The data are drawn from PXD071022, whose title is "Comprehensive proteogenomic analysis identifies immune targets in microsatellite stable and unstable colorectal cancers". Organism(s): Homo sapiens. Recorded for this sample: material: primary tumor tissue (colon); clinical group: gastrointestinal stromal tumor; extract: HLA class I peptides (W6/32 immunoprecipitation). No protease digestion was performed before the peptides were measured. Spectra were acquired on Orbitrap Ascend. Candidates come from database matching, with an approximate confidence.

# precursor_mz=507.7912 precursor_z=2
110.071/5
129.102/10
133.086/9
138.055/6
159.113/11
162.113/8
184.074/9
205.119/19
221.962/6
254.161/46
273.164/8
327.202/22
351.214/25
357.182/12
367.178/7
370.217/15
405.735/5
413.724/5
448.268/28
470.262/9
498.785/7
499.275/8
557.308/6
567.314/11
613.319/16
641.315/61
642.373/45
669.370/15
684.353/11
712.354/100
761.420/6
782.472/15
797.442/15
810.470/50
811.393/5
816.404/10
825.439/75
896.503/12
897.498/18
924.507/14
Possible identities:
  RPPPPPPASV, 99%
Modified residues: none
Calculated monoisotopic mass: 1013.5658 Da
Precursor error: +2.0 ppm
Share of listed intensity explained: 42%
Cleavages seen: 8 of 9
Protein: Reticulon-4 (RTN4, Q9NQC3)
Taxon: Homo sapiens
Residues whose order the peaks leave open: R1-P2
Assignments: b8 (810.470), b2 (254.161), b6 (642.373), b4 (448.268), b3 (351.214), y2 (205.119), b9 (897.498), a8 (782.472), b7++ (370.217), y6 (567.314), y5 (470.262), precursor-NH3++ (499.275), b5++ (273.164), precursor-H2O++ (498.785), internal-PPPPPA (557.308), y8 (761.420), b8++ (405.735)